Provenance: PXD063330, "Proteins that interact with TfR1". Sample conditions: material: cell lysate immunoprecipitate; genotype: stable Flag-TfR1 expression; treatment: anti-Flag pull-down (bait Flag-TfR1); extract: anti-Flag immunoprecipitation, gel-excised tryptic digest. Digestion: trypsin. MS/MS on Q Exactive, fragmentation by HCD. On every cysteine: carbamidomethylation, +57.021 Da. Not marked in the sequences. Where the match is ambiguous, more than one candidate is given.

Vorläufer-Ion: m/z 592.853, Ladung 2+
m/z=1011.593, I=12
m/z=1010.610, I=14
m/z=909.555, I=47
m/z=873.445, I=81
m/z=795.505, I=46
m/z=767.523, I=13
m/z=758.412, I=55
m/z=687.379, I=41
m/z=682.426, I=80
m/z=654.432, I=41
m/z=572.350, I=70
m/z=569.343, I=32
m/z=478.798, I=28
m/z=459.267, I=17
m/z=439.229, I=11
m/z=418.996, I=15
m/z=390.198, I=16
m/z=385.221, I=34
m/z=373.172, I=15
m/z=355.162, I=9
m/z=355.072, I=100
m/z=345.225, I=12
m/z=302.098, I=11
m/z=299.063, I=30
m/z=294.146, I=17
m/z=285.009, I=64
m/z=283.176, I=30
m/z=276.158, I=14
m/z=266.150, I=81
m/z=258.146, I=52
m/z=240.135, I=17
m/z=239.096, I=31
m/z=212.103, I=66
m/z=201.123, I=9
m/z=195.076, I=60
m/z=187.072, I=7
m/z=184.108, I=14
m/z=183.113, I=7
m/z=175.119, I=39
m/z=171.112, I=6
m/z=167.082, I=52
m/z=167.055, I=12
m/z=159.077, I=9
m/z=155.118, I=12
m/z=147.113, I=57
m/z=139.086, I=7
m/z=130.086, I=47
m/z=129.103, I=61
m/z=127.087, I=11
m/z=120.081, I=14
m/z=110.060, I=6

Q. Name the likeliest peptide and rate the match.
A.
1. IDRLALLNEK (prob. 99%)

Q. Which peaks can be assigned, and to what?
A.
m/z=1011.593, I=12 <none>
m/z=1010.610, I=14 <none>
m/z=909.555, I=47 <b8>
m/z=873.445, I=81 <none>
m/z=795.505, I=46 <b7>
m/z=767.523, I=13 <none>
m/z=758.412, I=55 <none>
m/z=687.379, I=41 <none>
m/z=682.426, I=80 <b6>
m/z=654.432, I=41 <a6>
m/z=572.350, I=70 <none>
m/z=569.343, I=32 <b5>
m/z=478.798, I=28 <y8++>
m/z=459.267, I=17 <none>
m/z=439.229, I=11 <none>
m/z=418.996, I=15 <none>
m/z=390.198, I=16 <y3>
m/z=385.221, I=34 <b3>
m/z=373.172, I=15 <y3-NH3>
m/z=355.162, I=9 <none>
m/z=355.072, I=100 <none>
m/z=345.225, I=12 <none>
m/z=302.098, I=11 <none>
m/z=299.063, I=30 <none>
m/z=294.146, I=17 <none>
m/z=285.009, I=64 <none>
m/z=283.176, I=30 <none>
m/z=276.158, I=14 <y2>
m/z=266.150, I=81 <none>
m/z=258.146, I=52 <y2-H2O>
m/z=240.135, I=17 <none>
m/z=239.096, I=31 <none>
m/z=212.103, I=66 <none>
m/z=201.123, I=9 <a2>
m/z=195.076, I=60 <none>
m/z=187.072, I=7 <none>
m/z=184.108, I=14 <none>
m/z=183.113, I=7 <none>
m/z=175.119, I=39 <none>
m/z=171.112, I=6 <none>
m/z=167.082, I=52 <none>
m/z=167.055, I=12 <none>
m/z=159.077, I=9 <none>
m/z=155.118, I=12 <none>
m/z=147.113, I=57 <y1>
m/z=139.086, I=7 <none>
m/z=130.086, I=47 <y1-NH3>
m/z=129.103, I=61 <y1-H2O>
m/z=127.087, I=11 <none>
m/z=120.081, I=14 <none>
m/z=110.060, I=6 <none>

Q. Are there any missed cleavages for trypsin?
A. The number of missed sites is 1: after R3.